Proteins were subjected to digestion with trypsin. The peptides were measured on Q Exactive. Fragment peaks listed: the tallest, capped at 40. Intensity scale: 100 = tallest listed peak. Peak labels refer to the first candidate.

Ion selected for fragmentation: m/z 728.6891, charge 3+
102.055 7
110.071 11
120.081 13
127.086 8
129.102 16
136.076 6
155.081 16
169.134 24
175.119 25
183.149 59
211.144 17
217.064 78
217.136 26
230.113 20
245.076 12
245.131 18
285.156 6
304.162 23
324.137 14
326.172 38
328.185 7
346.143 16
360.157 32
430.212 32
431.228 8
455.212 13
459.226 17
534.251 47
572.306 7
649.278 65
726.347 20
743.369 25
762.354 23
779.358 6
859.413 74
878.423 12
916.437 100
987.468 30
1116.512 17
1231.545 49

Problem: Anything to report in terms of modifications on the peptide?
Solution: No, none.

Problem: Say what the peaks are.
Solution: 175.119 y1+, 304.162 y2+, 534.251 y4+, 649.278 y5+, 762.354 y6+, 859.413 y7+, 430.212 y7++, 916.437 y8+, 987.468 y9+, 1116.512 y10+, 1231.545 y11+, 245.131 b2+, 360.157 b3+, 459.226 b4+, 572.306 b5+, 743.369 b7+, 726.347 b7-NH3+, 217.136 a2+, 431.228 a4+, 127.086 internal GP-CO, 155.081 internal GP, 183.149 internal PI-CO, 211.144 internal PI, 245.076 internal DE, 285.156 internal LGN, 326.172 internal PID, 328.185 internal DVL, 346.143 internal MDV, 455.212 internal PIDE, 102.055 imm. E

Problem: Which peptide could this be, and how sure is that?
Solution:
  IMDVLGNPIDEAGPIDTEER, 0.99

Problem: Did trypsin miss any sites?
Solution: Missed sites: 0.

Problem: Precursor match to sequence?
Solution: The theoretical value, m/z 728.6878, yields a relative error of +1.8 ppm.